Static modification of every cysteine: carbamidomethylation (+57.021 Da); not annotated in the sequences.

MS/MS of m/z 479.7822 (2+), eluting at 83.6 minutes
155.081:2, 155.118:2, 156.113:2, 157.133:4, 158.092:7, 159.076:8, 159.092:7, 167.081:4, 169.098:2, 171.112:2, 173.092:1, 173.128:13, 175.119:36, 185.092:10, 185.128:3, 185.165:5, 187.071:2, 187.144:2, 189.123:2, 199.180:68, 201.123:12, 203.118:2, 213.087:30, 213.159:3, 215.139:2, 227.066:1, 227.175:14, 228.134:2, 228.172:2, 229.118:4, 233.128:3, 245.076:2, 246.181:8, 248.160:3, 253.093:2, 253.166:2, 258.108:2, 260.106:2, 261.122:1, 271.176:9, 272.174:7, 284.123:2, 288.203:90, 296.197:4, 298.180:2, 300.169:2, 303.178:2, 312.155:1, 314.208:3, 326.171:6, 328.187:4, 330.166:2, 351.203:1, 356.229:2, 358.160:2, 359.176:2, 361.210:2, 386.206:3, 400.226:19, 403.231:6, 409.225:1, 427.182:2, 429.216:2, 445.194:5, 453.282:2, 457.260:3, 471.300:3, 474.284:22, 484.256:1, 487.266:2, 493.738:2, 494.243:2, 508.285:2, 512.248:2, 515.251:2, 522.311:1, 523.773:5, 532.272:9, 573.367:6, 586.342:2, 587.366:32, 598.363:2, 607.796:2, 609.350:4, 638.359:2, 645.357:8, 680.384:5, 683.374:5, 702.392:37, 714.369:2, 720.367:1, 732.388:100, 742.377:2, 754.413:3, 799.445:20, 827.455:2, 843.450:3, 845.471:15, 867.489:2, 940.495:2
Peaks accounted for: 175.119 (y1 +R) | 288.203 (y2 +I) | 403.231 (y3 +D) | 532.272 (y4 +E) | 645.357 (y5 +I) | 732.388 (y6 +S) | 845.471 (y7 +I) | 227.175 (b2 +II) | 314.208 (b3 +S) | 158.092 (y1-NH3) | 271.176 (y2-NH3) | 386.206 (y3-NH3) | 515.251 (y4-NH3) | 827.455 (y7-H2O) | 296.197 (b3-H2O) | 199.180 (a2) | 173.128 (internal IS-CO) | 201.123 (internal IS) | 227.066 (internal ED-H2O) | 229.118 (internal DI) | 245.076 (internal ED) | 312.155 (internal SIE-H2O) | 330.166 (internal SIE) | 358.160 (internal IED) | 445.194 (internal SIED)
Assignment: IISIEDIR
Estimated confidence: confident
Molecular formula: C42H75N11O14
Precursor error: +0.4 ppm
Explained intensity: 54%
Cleavages seen: 7 of 7
Protein match: Probable branched-chain-amino-acid aminotransferase (SPO3604, Q5LMF9)
Protein positions: 136-143
Precursor neutral mass: 957.550 Da
Order not shown by the fragments: none

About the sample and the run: The study covers Alteromonas macleodii and Ruegeria pomeroyi DSS-3. Sample conditions: strain: DSS-3; material: cells; medium: glucose + acetate. Proteins were subjected to digestion with trypsin. Recorded on Orbitrap Fusion.